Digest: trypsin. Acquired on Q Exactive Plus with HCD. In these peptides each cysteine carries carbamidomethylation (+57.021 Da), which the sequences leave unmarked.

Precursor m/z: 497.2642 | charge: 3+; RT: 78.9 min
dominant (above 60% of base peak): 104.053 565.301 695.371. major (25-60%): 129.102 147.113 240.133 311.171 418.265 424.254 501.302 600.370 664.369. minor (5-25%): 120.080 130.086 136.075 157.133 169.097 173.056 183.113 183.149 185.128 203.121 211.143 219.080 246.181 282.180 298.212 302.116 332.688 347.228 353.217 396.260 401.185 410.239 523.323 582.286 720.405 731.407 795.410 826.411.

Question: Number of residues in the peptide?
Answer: It has 15 residues.

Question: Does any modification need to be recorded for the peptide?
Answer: Yes. Present: oxidation on M11.

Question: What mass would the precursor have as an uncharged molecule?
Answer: The calculation (m/z − 1.00728) × 3 returns 1488.771 Da.

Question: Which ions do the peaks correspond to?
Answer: 147.113 is y1; 246.181 is y2; 347.228 is y3; 418.265 is y4; 565.301 is y5; 664.369 is y6; 332.688 is y6^2; 795.410 is y7; 211.143 is b2; 282.180 is b3; 353.217 is b4; 424.254 is b5; 523.323 is b6; 695.371 is b8; 826.411 is b9; 129.102 is y1-H2O; 130.086 is y1-NH3; 501.302 is y5-CH4SO; 600.370 is y6-CH4SO; 731.407 is y7-CH4SO; 183.149 is a2; 396.260 is a5; 169.097 is PA internal; 173.056 is GD internal; 219.080 is M[Oxidation]A internal; 240.133 is PAA internal; 311.171 is PAAA internal; 410.239 is PAAAV internal; 104.053 is imm. M

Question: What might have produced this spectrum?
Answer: LPAAAVGDMVM[Oxidation]ATVK
Estimated confidence: 99%

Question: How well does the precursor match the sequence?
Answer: Theoretical m/z 497.2633; mass error +1.8 ppm.

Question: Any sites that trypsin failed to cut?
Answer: No, none.

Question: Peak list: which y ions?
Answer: y1, y2, y3, y4, y5, y6 and y7.

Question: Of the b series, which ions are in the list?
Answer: b2, b3, b4, b5, b6, b8 and b9.